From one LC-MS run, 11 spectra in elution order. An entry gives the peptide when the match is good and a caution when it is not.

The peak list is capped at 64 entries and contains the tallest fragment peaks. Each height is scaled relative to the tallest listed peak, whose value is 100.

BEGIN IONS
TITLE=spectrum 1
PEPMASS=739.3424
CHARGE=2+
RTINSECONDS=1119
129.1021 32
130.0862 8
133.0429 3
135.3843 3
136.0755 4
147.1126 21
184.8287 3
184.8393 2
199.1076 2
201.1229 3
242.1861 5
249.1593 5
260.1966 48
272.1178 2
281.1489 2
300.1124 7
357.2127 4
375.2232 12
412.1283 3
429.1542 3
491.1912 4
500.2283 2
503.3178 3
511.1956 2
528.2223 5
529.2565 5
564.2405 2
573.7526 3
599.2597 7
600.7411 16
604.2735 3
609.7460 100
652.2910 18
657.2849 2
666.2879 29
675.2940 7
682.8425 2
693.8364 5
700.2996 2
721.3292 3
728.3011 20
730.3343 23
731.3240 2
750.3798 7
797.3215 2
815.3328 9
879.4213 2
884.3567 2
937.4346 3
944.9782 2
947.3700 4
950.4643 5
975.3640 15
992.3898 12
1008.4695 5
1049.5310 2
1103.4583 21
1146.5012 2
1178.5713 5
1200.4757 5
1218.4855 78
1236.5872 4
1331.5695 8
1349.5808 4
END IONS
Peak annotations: 147.11 y1 | 260.20 y2 | 375.22 y3 | 503.32 y4 | 750.38 y6 | 879.42 y7 | 950.46 y8 | 1049.53 y9 | 1178.57 y10 | 300.11 b2 | 429.15 b3 | 528.22 b4 | 599.26 b5 | 728.30 b6 | 815.33 b7 | 975.36 b8 | 1103.46 b9 | 1218.49 b10 | 609.75 b10++ | 1331.57 b11 | 666.29 b11++ | 129.10 y1-H2O | 130.09 y1-NH3 | 242.19 y2-H2O | 357.21 y3-H2O | 412.13 b3-NH3 | 511.20 b4-NH3 | 797.32 b7-H2O | 1200.48 b10-H2O | 600.74 b10-H2O++ | 657.28 b11-H2O++ | 272.12 a2 | 500.23 a4 | 947.37 a8 | 730.33 p-H2O++ | 491.19 int(SC(+57.02)KD) | 133.04 immonium C(cam)
Hits:
#1 C(+39.99)REVAESC(+57.02)KDIK, probability 0.75
#2 none of these, probability 0.25

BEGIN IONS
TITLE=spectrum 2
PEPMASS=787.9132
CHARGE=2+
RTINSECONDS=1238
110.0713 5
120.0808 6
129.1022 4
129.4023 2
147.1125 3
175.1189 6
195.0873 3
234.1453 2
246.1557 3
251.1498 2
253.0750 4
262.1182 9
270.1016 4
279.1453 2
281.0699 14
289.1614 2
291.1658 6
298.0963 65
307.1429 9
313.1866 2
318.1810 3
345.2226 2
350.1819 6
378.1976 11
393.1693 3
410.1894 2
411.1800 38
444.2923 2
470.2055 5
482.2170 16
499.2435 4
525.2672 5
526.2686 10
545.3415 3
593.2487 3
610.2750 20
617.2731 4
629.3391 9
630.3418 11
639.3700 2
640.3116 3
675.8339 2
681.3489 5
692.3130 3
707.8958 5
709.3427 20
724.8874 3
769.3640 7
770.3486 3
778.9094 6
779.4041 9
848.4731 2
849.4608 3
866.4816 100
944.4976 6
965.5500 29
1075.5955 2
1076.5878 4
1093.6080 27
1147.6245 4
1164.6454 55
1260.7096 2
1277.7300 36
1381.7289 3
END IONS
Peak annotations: 175.12 y1 | 246.16 y2 | 345.22 y3 | 444.29 y4 | 545.34 y5 | 866.48 y8 | 965.55 y9 | 1093.61 y10 | 1164.65 y11 | 1277.73 y12 | 639.37 y12++ | 707.90 y13++ | 298.10 b2 | 411.18 b3 | 482.22 b4 | 610.28 b5 | 709.34 b6 | 848.47 y8-H2O | 849.46 y8-NH3 | 1075.60 y10-H2O | 1076.59 y10-NH3 | 1147.62 y11-NH3 | 1260.71 y12-NH3 | 393.17 b3-H2O | 593.25 b5-NH3 | 692.31 b6-NH3 | 270.10 a2 | 681.35 a6 | 778.91 p-H2O++ | 779.40 p-NH3++ | 251.15 int(HL) | 313.19 int(LAQ) | 110.07 immonium H
Hits:
#1 C(+57.02)HLAQVPSHTVVAR, probability 0.99
Precursor mass error: -1.8 ppm
Peptide ends: one end was not made by the enzyme

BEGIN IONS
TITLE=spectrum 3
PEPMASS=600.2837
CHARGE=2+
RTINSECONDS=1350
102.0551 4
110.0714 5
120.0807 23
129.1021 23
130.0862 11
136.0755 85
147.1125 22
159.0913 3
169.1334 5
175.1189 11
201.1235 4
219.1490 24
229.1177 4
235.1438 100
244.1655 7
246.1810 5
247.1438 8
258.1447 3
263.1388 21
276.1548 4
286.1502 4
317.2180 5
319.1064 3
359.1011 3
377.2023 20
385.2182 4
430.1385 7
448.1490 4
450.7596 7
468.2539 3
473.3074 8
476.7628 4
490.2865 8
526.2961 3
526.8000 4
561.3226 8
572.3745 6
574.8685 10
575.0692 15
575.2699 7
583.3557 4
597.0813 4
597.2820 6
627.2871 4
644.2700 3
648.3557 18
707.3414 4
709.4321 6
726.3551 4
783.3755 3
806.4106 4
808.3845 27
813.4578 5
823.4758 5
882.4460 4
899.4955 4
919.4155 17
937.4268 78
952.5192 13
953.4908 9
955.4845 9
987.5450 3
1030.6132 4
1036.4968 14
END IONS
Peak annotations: 147.11 y1 | 276.15 y2 | 377.20 y3 | 490.29 y4 | 561.32 y5 | 648.36 y6 | 808.38 y7 | 937.43 y8 | 1036.50 y9 | 263.14 b2 | 129.10 y1-H2O | 130.09 y1-NH3 | 258.14 y2-H2O | 919.42 y8-H2O | 235.14 a2 | 201.12 int(VE-CO) | 229.12 int(VE) | 319.11 int(C(+57.02)SA) | 448.15 int(EC(+57.02)SA) | 102.06 immonium E | 136.08 immonium Y
Hits:
#1 YVEC(+57.02)SALTQ(+0.98)K, probability 0.99
Precursor mass error: -1.0 ppm

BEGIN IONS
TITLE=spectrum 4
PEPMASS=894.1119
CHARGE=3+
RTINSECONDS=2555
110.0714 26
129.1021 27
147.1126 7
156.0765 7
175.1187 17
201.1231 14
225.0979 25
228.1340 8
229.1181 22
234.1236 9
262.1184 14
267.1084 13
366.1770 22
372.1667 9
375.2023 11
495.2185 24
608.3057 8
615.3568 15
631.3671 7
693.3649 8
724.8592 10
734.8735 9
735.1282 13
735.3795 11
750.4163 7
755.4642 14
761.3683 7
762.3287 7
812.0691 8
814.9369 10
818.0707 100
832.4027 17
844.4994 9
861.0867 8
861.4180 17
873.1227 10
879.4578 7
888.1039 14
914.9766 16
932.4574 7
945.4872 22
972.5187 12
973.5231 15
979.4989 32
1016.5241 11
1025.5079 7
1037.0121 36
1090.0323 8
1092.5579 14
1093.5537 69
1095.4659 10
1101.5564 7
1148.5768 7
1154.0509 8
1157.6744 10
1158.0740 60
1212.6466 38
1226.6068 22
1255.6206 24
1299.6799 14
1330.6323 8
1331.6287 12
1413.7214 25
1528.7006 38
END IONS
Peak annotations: 175.12 y1 | 844.50 y7 | 750.42 y13++ | 814.94 y14++ | 879.46 y15++ | 914.98 y16++ | 979.50 y17++ | 1037.01 y18++ | 1093.55 y19++ | 1158.07 y20++ | 1226.61 y21++ | 818.07 y21+++ | 861.09 y22+++ | 229.12 b2 | 366.18 b3 | 495.22 b4 | 608.31 b5 | 762.33 b13++ | 201.12 a2 | 888.10 p-H2O+++ | 228.13 int(QV) | 267.11 int(Q(+0.98)H) | 110.07 immonium H | 861.42 y22+++ 13C
Hits:
#1 VQ(+0.98)HELDEAEERADIAESQVNKLR, probability 0.95
Precursor mass error: +1.4 ppm

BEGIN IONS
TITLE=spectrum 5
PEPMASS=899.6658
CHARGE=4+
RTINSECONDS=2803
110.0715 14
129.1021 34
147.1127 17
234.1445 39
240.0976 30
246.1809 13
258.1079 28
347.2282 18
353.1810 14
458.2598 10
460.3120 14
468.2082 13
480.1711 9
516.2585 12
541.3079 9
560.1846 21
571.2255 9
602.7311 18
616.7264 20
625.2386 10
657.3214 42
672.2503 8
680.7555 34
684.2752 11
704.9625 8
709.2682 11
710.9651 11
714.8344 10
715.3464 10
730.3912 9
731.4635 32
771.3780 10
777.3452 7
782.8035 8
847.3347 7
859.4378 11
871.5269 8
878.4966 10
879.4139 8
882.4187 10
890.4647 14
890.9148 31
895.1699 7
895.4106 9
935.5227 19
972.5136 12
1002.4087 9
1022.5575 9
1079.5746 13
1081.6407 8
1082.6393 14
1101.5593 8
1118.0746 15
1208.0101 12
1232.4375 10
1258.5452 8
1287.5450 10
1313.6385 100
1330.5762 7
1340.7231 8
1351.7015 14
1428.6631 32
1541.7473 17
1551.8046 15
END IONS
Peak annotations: 147.11 y1 | 234.14 y2 | 347.23 y3 | 460.31 y4 | 731.46 y7 | 878.50 y8 | 935.52 y9 | 1022.56 y10 | 1079.57 y11 | 1351.70 y15 | 1551.80 y17 | 1118.07 y23++ | 684.28 b5 | 480.17 b7++ | 560.18 b8++ | 1232.44 b9 | 616.73 b9++ | 680.76 b10++ | 709.27 b11++ | 782.80 b12++ | 710.97 b17+++ | 1208.01 b21++ | 1258.55 b22++ | 1330.58 b24++ | 129.10 y1-H2O | 871.53 y9-CH4SO | 672.25 b10-NH3++ | 895.17 p-NH3++++ | 110.07 immonium H
Hits:
#1 KEC(+57.02)EHC(+57.02)DC(+57.02)LQGFQLTHSLGGGTGSGM(+15.99)GTLLISK via the M+1 peak, probability 0.99

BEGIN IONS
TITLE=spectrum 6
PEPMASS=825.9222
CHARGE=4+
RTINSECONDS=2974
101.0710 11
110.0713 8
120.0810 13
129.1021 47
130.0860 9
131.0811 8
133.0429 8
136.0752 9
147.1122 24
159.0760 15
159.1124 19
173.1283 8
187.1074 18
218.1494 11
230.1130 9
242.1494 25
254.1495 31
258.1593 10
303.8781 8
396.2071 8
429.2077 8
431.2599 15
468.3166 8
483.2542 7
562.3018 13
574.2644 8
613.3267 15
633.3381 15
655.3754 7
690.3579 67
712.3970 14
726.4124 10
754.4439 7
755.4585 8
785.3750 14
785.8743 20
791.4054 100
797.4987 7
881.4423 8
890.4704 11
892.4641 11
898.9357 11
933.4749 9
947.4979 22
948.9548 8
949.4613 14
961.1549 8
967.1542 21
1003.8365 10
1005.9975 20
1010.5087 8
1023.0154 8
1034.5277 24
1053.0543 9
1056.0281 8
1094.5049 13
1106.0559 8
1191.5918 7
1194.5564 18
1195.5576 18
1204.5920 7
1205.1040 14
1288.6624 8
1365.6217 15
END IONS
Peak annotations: 147.11 y1 | 218.15 y2 | 159.11 y3++ | 431.26 y4 | 562.30 y5 | 633.34 y6 | 690.36 y7 | 791.41 y8 | 396.21 y8++ | 890.47 y9 | 947.50 y10 | 1034.53 y11 | 1194.56 y12 | 948.95 y19++ | 159.08 b2 | 1288.66 b13 | 1204.59 b24++ | 129.10 y1-H2O | 130.09 y1-NH3 | 254.15 b3-H2O | 483.25 b5-H2O | 131.08 a2 | 230.11 int(QT) | 242.15 int(IQ) | 101.07 immonium Q | 133.04 immonium C(cam) | 949.46 y19++ 13C | 1195.56 y12 13C | 1205.10 b24++ 13C
Hits:
#1 GTIQTGVDTSKTVLTGTKDTVC(+57.02)SGVTGAMNVAK via the M+3 peak, probability 0.90

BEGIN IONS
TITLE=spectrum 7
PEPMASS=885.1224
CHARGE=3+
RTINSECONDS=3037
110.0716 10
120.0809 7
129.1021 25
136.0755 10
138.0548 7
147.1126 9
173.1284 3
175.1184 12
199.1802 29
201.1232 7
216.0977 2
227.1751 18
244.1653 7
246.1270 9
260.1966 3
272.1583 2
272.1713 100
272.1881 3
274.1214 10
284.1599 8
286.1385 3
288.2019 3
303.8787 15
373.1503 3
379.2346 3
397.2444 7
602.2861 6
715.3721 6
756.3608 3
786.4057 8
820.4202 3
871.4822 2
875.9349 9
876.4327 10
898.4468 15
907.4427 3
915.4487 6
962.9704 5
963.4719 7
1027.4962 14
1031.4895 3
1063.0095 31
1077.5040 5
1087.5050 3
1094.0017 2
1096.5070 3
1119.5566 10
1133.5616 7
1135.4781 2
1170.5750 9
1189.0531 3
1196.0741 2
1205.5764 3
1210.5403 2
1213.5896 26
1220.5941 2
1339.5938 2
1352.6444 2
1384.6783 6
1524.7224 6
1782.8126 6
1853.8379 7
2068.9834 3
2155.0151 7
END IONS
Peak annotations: 175.12 y1 | 272.17 y2 | 602.29 y5 | 715.37 y6 | 786.41 y7 | 915.45 y8 | 898.45 y15++ | 962.97 y16++ | 1027.50 y17++ | 1063.01 y18++ | 1119.56 y19++ | 1213.59 y21++ | 227.18 b2 | 1524.72 y13-H2O | 397.24 b4-H2O | 199.18 a2 | 173.13 int(LS-CO) | 201.12 int(LS) | 216.10 int(SQ) | 272.16 int(ALS) | 963.47 y16++ 13C
Hits:
#1 LLSTLAEEPREQQELEALSQDPR via the M+1 peak, probability 0.99

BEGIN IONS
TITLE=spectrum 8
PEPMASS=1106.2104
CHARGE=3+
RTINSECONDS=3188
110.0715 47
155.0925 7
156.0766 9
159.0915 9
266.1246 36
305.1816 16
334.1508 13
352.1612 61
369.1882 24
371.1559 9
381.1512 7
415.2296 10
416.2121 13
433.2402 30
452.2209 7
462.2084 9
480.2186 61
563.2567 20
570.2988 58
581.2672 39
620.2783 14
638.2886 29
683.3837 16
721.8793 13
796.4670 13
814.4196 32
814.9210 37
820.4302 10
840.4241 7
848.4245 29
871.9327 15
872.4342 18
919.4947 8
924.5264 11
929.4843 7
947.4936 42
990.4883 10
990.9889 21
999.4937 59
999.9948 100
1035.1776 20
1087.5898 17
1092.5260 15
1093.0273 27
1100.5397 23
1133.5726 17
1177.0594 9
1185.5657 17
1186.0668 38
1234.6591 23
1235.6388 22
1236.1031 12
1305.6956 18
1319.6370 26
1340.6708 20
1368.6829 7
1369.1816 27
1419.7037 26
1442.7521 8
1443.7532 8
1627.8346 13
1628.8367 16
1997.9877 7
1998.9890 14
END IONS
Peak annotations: 305.18 y3 | 433.24 y4 | 570.30 y5 | 683.38 y6 | 796.47 y7 | 924.53 y8 | 1087.59 y9 | 1234.66 y10 | 1305.70 y11 | 1442.75 y12 | 721.88 y12++ | 1627.83 y14 | 814.42 y14++ | 871.93 y15++ | 1997.99 y18 | 999.49 y18++ | 1092.53 y20++ | 1185.57 y21++ | 1368.68 y25++ | 352.16 b3 | 480.22 b4 | 581.27 b5 | 638.29 b6 | 848.42 b8 | 947.49 b9 | 1133.57 b10 | 1319.64 b12 | 415.23 y4-H2O | 416.21 y4-NH3 | 990.49 y18-H2O++ | 990.99 y18-NH3++ | 1177.06 y21-NH3++ | 334.15 b3-H2O | 462.21 b4-H2O | 563.26 b5-H2O | 620.28 b6-H2O | 929.48 b9-H2O | 820.43 a8 | 919.49 a9 | 1100.54 p-NH3+++ | 266.12 int(HQ) | 371.16 int(PGTN(+0.98)) | 381.15 int(DHQ) | 110.07 immonium H | 159.09 immonium W | 814.92 y14++ 13C | 872.43 y15++ 13C | 999.99 y18++ 13C | 1093.03 y20++ 13C | 1186.07 y21++ 13C | 1443.75 y12 13C | 1628.84 y14 13C | 1998.99 y18 13C
Hits:
#1 VDHQTGPIVWGEPGTN(+0.98)GQHAFYQLIHQGTK, probability 0.98
Precursor mass error: +1.0 ppm

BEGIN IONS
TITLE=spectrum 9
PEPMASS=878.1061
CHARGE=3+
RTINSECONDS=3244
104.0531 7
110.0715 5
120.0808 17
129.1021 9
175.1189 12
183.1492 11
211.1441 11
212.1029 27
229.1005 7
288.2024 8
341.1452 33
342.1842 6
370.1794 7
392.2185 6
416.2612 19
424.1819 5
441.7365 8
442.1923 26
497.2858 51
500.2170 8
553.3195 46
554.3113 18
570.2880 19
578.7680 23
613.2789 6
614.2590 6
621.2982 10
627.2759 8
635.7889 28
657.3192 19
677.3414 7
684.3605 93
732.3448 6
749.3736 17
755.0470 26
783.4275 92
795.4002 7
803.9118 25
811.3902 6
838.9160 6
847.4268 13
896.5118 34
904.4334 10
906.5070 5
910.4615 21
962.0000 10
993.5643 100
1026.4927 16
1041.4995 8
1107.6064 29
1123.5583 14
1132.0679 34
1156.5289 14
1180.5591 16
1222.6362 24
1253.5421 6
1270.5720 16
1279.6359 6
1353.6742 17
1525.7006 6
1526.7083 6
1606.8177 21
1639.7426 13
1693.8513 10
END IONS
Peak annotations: 175.12 y1 | 288.20 y2 | 416.26 y3 | 553.32 y4 | 684.36 y5 | 783.43 y6 | 392.22 y6++ | 896.51 y7 | 993.56 y8 | 497.29 y8++ | 1107.61 y9 | 554.31 y9++ | 1222.64 y10 | 1353.67 y11 | 677.34 y11++ | 1606.82 y14 | 803.91 y14++ | 1693.85 y15 | 847.43 y15++ | 962.00 y17++ | 1132.07 y20++ | 755.05 y20+++ | 370.18 b3 | 1026.49 b9 | 1180.56 b11 | 1279.64 b12 | 1525.70 b14 | 1639.74 b15 | 795.40 y14-NH3++ | 838.92 y15-NH3++ | 229.10 a2 | 342.18 a3 | 183.15 int(IP-CO) | 211.14 int(IP) | 212.10 int(PN) | 341.15 int(PNE) | 442.19 int(PNET) | 500.22 int(PGVMD) | 570.29 int(PNETK) | 614.26 int(PGVMDN) | 657.32 int(PNETKS) | 104.05 immonium M | 110.07 immonium H | 1526.71 b14 13C
Hits:
#1 C(+39.99)IIPNETKSPGVMDNPLVMHQLR, probability 0.70
#2 none of these, probability 0.30

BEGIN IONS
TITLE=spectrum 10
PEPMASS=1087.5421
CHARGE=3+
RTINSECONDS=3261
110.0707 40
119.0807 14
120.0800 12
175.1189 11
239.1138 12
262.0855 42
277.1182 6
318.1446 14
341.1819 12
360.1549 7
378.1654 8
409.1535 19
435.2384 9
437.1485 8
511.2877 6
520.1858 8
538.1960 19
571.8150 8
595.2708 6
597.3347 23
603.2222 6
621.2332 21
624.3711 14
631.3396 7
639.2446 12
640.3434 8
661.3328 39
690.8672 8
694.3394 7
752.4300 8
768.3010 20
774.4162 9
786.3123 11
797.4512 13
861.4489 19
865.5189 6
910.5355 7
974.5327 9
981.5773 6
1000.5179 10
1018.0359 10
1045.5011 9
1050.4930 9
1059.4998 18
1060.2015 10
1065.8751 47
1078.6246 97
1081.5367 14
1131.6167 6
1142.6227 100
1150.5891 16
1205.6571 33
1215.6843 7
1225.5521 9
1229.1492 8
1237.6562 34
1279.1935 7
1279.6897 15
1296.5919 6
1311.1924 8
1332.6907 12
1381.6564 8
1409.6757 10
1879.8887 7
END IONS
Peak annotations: 175.12 y1 | 435.24 y3 | 661.33 y5 | 774.42 y6 | 861.45 y7 | 974.53 y8 | 1142.62 y10 | 571.82 y10++ | 1279.69 y11 | 640.34 y11++ | 690.87 y12++ | 1018.04 y18++ | 1131.62 y20++ | 1237.66 y22++ | 1311.19 y23++ | 262.09 b2 | 409.15 b3 | 538.20 b4 | 639.24 b5 | 786.31 b6 | 1225.55 b10 | 1296.59 b11 | 1409.68 b12 | 1879.89 b16 | 1059.50 b18++ | 597.33 y5-CH4SO | 797.45 y7-CH4SO | 910.54 y8-CH4SO | 981.58 y9-CH4SO | 1078.62 y10-CH4SO | 1215.68 y11-CH4SO | 631.34 y11-H2O++ | 1205.66 y22-CH4SO++ | 1229.15 y22-NH3++ | 1279.19 y23-CH4SO++ | 520.19 b4-H2O | 621.23 b5-H2O | 768.30 b6-H2O | 1050.49 b18-H2O++ | 1065.88 p-CH4SO+++ | 1081.54 p-NH3+++ | 239.11 int(TH) | 277.12 int(FE) | 341.18 int(PDK) | 360.15 int(FPD) | 378.17 int(FET) | 437.15 int(C(+57.02)FE) | 511.29 int(PDKVA) | 624.37 int(PDKVAI) | 110.07 immonium H | 120.08 immonium F
Hits:
#1 TC(+57.02)FETFPDKVAIQLNDTHPALSIPELM(+15.99)R via the M+1 peak, probability 0.98

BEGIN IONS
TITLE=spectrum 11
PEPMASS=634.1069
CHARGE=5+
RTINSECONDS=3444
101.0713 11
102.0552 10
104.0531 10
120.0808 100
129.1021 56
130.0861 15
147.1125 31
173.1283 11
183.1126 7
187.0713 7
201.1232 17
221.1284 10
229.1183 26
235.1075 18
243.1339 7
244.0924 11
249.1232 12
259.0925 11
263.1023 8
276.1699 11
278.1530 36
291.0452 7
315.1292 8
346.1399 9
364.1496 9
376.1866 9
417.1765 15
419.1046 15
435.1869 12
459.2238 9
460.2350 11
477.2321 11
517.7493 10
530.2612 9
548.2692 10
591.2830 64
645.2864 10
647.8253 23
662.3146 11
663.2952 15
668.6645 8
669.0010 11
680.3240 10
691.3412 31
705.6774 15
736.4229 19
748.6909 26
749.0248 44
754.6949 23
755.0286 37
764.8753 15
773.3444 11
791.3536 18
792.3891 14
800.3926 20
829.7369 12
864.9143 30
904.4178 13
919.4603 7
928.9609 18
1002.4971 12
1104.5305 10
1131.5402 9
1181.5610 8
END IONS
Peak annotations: 147.11 y1 | 278.15 y2 | 662.31 y6 | 919.46 y8 | 460.24 y8++ | 517.75 y9++ | 1181.56 y10 | 591.28 y10++ | 647.83 y11++ | 691.34 y12++ | 764.88 y13++ | 800.39 y14++ | 864.91 y15++ | 928.96 y16++ | 1002.50 y17++ | 668.66 y17+++ | 1131.54 y19++ | 754.69 y19+++ | 792.39 y20+++ | 229.12 b2 | 376.19 b3 | 477.23 b4 | 548.27 b5 | 663.30 b6 | 791.35 b7 | 129.10 y1-H2O | 130.09 y1-NH3 | 459.22 b4-H2O | 530.26 b5-H2O | 645.29 b6-H2O | 773.34 b7-H2O | 201.12 a2 | 187.07 int(AD) | 221.13 int(FT-CO) | 235.11 int(FS) | 243.13 int(IE) | 244.09 int(DQ) | 249.12 int(FT) | 259.09 int(EE) | 263.10 int(DF) | 276.17 int(FK) | 315.13 int(ADQ) | 346.14 int(DFT-H2O) | 364.15 int(DFT) | 435.19 int(DFTA) | 101.07 immonium Q | 102.06 immonium E | 104.05 immonium M | 120.08 immonium F | 669.00 y17+++ 13C | 755.03 y19+++ 13C
Hits:
#1 IDFTADQIEEFKEAFSLFDRTPTGEMK via the M+1 peak, probability 0.99

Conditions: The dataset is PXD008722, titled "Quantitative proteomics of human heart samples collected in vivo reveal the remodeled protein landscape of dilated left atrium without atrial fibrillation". Sample origin: Homo sapiens. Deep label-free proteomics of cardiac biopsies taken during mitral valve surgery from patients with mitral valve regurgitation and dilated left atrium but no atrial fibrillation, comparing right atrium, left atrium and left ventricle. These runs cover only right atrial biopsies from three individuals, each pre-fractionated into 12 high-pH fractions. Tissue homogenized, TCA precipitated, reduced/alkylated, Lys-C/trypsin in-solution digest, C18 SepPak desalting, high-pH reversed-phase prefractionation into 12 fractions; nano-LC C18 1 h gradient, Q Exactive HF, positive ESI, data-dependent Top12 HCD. Sample details: material: right atrium biopsy; clinical group: mitral valve regurgitation; fraction: 4. Protein cleavage by trypsin. Spectra were acquired by HCD fragmentation.